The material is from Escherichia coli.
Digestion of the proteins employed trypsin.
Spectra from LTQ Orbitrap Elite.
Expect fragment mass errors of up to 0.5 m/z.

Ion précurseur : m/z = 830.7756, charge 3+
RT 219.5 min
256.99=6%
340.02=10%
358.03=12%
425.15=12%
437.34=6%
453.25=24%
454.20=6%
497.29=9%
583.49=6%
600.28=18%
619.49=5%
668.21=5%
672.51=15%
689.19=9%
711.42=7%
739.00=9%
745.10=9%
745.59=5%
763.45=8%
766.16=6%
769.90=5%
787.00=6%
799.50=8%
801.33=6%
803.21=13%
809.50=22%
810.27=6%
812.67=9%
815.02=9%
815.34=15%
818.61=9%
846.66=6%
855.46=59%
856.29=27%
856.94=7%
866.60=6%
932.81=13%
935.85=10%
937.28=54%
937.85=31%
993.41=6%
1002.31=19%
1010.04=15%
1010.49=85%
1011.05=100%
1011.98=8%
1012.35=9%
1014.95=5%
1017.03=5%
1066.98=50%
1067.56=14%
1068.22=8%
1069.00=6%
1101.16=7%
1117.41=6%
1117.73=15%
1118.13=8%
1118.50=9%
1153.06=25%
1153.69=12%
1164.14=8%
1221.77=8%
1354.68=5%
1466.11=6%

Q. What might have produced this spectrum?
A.
- GGAATLFYPM[Oxidation]WHLEVESLLVLK | 0.99

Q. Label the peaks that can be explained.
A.
ion	m/z
y(6)	672.51
y(7)	801.33
y(14)++	855.46
y(15)++	937.28
y(17)++	1067.56
y(18)++	1117.73
y(18)+++	745.59
y(19)++	1153.06
b(4)	256.99
b(5)	358.03
b(18)++	1010.04
y(14)-H2O++	846.66
b(5)-H2O	340.02
b(6)-H2O	453.25
b(7)-H2O	600.28
b(8)-H2O or y(19)-H2O+++	763.45
b(6)-H2O iso1	454.20

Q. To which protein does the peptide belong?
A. Ribonucleoside-diphosphate reductase 1 subunit alpha (nrdA, P00452), residues 299 to 320.